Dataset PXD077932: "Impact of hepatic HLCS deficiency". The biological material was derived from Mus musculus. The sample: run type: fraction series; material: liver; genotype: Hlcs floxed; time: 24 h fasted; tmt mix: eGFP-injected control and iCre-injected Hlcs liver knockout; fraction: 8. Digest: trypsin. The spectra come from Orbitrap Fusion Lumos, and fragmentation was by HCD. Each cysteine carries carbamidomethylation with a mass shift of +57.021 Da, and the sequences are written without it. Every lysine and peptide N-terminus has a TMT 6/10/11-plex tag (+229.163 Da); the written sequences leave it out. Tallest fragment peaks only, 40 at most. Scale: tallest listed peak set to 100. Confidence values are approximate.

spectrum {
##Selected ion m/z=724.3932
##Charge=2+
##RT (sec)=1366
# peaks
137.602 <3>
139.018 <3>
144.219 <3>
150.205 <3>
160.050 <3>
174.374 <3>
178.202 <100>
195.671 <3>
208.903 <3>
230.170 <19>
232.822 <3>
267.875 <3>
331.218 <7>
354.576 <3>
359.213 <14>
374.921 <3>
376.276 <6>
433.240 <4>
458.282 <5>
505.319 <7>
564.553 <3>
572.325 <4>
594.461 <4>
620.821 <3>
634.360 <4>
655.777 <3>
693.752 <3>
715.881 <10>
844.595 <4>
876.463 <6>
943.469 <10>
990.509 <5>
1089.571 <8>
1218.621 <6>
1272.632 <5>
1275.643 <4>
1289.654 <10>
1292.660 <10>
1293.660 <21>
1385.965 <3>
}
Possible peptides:
- EVNNQEEK (99%)
Modifications: only the fixed ones
Chemical formula: C55[13C]8H104N14[15N]2O22
Share of listed intensity explained: 32%
Bonds covered: 6 of 7
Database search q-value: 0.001
Protein match: BRCA1-A complex subunit RAP80 (Uimc1, Q5U5Q9)
Position in protein: 98-105
Peak annotations: 230.170 whole tag, 331.218 a1, 359.213 b1, 376.276 y1, 458.282 b2, 505.319 y2, 572.325 b3, 634.360 y3, 715.881 p-NH3(2+), 876.463 y5, 943.469 b6, 990.509 y6, 1089.571 y7